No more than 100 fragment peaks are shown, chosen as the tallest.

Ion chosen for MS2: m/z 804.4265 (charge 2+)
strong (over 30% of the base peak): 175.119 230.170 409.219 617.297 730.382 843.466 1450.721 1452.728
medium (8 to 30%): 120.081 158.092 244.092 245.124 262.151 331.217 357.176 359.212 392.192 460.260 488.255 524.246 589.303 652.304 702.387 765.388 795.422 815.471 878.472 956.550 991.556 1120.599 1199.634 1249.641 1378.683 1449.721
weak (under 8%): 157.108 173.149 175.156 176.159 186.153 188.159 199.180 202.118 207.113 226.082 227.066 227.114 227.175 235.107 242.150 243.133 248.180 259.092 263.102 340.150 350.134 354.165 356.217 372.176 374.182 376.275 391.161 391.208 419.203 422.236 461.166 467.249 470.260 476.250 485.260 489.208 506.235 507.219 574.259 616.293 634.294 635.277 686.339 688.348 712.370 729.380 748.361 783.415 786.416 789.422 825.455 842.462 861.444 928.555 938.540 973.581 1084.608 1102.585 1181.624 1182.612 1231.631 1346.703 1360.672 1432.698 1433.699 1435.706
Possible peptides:
1. (tmt)-EEELLLQDFSR 99%
Modifications: a TMT 6/10/11-plex tag on the N-terminus
Monoisotopic mass: 1606.8405 Da
Error: -1.3 ppm
Share of listed intensity explained: 83%
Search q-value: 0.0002
From protein: Translocon-associated protein subunit gamma (CK01296, Q9VL69)
Protein positions: 17-27
Taxon: Drosophila melanogaster
Measured neutral mass: 1606.838 Da
Matched peaks: 175.119 is y1; 262.151 is y2; 409.219 is y3; 524.246 is y4; 652.304 is y5; 765.388 is y6; 878.472 is y7; 991.556 is y8; 1120.599 is y9; 1249.641 is y10; 359.212 is b1; 488.255 is b2; 617.297 is b3; 730.382 is b4; 843.466 is b5; 956.550 is b6; 1084.608 is b7; 1199.634 is b8; 1346.703 is b9; 157.108 is y1-H2O; 158.092 is y1-NH3; 245.124 is y2-NH3; 391.208 is y3-H2O; 392.192 is y3-NH3; 506.235 is y4-H2O; 507.219 is y4-NH3; 634.294 is y5-H2O; 635.277 is y5-NH3; 748.361 is y6-NH3; 861.444 is y7-NH3; 1102.585 is y9-H2O; 1231.631 is y10-H2O; 712.370 is b4-H2O; 825.455 is b5-H2O; 938.540 is b6-H2O; 1181.624 is b8-H2O; 1182.612 is b8-NH3; 331.217 is a1; 460.260 is a2; 589.303 is a3; 702.387 is a4; 815.471 is a5; 928.555 is a6; 795.422 is prec-H2O++; 199.180 is int. LL-CO; 207.113 is int. FS-CO; 227.175 is int. LL; 235.107 is int. FS; 242.150 is int. LQ; 243.133 is int. EL; 244.092 is int. QD; 259.092 is int. EE; 263.102 is int. DF; 350.134 is int. DFS; 354.165 is int. EEL-H2O; 356.217 is int. ELL; 357.176 is int. LQD; 372.176 is int. EEL; 391.161 is int. QDF; 470.260 is int. LLQD; 485.260 is int. EELL; 120.081 is F immonium; 230.170 is intact tag

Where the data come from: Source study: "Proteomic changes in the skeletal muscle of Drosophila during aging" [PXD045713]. Sample organism: Drosophila melanogaster. Conditions of this sample: run type: fraction series; strain: w1118; material: thorax (skeletal muscle), male; mixed conditions: age 1 week and 8 weeks; fraction: 1. The peptides result from digestion with trypsin. Acquisition details: instrument Orbitrap Fusion, fragmentation HCD.